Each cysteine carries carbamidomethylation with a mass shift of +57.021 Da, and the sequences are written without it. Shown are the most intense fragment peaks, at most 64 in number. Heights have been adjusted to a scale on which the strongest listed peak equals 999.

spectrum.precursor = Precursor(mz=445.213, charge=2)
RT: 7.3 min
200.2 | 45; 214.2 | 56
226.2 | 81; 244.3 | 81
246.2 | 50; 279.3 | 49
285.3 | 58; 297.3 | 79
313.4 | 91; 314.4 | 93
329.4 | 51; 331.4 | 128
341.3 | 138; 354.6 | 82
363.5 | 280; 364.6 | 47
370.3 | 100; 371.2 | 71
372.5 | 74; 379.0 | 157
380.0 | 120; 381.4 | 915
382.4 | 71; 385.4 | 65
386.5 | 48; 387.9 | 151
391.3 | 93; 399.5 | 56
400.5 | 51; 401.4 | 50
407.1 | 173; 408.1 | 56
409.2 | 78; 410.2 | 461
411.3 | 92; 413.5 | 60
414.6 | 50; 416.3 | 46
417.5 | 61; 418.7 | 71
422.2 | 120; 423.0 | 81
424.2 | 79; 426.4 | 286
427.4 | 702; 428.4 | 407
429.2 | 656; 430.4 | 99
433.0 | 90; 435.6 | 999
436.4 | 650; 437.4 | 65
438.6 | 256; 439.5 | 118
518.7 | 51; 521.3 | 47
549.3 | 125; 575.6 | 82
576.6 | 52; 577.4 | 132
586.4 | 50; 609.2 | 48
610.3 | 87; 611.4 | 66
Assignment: AGPDLRNM[+15.9949]
Assignment confidence: 0.99
Formula: C35H60N12O13S
Explained intensity: 18%
Backbone bonds with an ion: 5 of 7
Protein match: Netrin-G2 (NTNG2, Q96CW9)
Species: Homo sapiens
Stretches of unproven order: L5-R6, N7-M8
Assignments:
200.2 | 45 = none; 214.2 | 56 = none
226.2 | 81 = b3+; 244.3 | 81 = none
246.2 | 50 = none; 279.3 | 49 = none
285.3 | 58 = none; 297.3 | 79 = none
313.4 | 91 = none; 314.4 | 93 = none
329.4 | 51 = none; 331.4 | 128 = none
341.3 | 138 = b4+; 354.6 | 82 = none
363.5 | 280 = none; 364.6 | 47 = none
370.3 | 100 = none; 371.2 | 71 = none
372.5 | 74 = none; 379.0 | 157 = none
380.0 | 120 = none; 381.4 | 915 = y6++
382.4 | 71 = none; 385.4 | 65 = none
386.5 | 48 = none; 387.9 | 151 = none
391.3 | 93 = none; 399.5 | 56 = none
400.5 | 51 = none; 401.4 | 50 = none
407.1 | 173 = none; 408.1 | 56 = none
409.2 | 78 = none; 410.2 | 461 = y7++
411.3 | 92 = none; 413.5 | 60 = none
414.6 | 50 = none; 416.3 | 46 = none
417.5 | 61 = none; 418.7 | 71 = none
422.2 | 120 = none; 423.0 | 81 = none
424.2 | 79 = none; 426.4 | 286 = none
427.4 | 702 = none; 428.4 | 407 = none
429.2 | 656 = none; 430.4 | 99 = none
433.0 | 90 = none; 435.6 | 999 = none
436.4 | 650 = none; 437.4 | 65 = none
438.6 | 256 = none; 439.5 | 118 = none
518.7 | 51 = none; 521.3 | 47 = none
549.3 | 125 = y4+; 575.6 | 82 = none
576.6 | 52 = none; 577.4 | 132 = none
586.4 | 50 = none; 609.2 | 48 = none
610.3 | 87 = b6+; 611.4 | 66 = none

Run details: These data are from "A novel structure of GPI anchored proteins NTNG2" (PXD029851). This sample is of Homo sapiens origin. Experimental condition: strain: Expi293F; material: purified protein from PI-PLC-released cell supernatant; genotype: transient expression of HA-NTNG2; extract: HA affinity purification, in-gel chymotrypsin digest. The digesting enzyme was chymotrypsin. Data acquired on LTQ Orbitrap Velos. Fragment masses are of low resolution, good to about 0.5 m/z.